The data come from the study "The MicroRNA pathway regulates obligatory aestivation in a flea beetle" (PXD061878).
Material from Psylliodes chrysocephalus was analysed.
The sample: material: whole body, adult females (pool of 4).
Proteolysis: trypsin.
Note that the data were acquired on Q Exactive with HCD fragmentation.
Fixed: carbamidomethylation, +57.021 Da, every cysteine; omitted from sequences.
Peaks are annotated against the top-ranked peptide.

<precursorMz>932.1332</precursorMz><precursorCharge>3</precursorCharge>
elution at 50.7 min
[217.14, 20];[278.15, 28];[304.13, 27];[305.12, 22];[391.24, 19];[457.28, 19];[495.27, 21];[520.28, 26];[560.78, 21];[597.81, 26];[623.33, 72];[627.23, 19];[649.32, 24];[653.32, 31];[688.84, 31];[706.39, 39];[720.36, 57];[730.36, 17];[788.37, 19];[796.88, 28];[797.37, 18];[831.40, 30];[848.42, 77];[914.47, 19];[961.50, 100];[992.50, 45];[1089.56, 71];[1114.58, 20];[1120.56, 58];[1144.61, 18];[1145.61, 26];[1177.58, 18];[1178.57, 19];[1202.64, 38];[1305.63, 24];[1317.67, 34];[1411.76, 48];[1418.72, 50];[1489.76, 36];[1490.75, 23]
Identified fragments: 278.15 y2, 391.24 y3, 520.28 y4, 649.32 y5, 720.36 y6, 848.42 y7, 961.50 y8, 1089.56 y9, 1202.64 y10, 1317.67 y11, 1418.72 y12, 1489.76 y13, 495.27 b4, 623.33 b5, 992.50 b10, 1120.56 b11, 560.78 b11++, 1177.58 b12, 1305.63 b13, 653.32 b13++, 688.84 b14++, 796.88 b16++, 831.40 y7-NH3, 730.36 b15-H2O++, 788.37 b16-NH3++, 217.14 a2
Interpretation: IMIHQPSGGAQGQATDIQIQAEEIMK [firm]
Elemental formula: C118H196N34O40S2
Precursor mass error: -0.4 ppm
Explained intensity: 74%
Bonds covered: 17 of 25
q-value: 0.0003
Source protein: ATP-dependent Clp protease proteolytic subunit (PSYICH_LOCUS4541, A0A9P0GB64)
Position in protein: 149-174
Organism: Psylliodes chrysocephalus
Residues the ladder does not order: I1-H4, P6-A10, M25-K26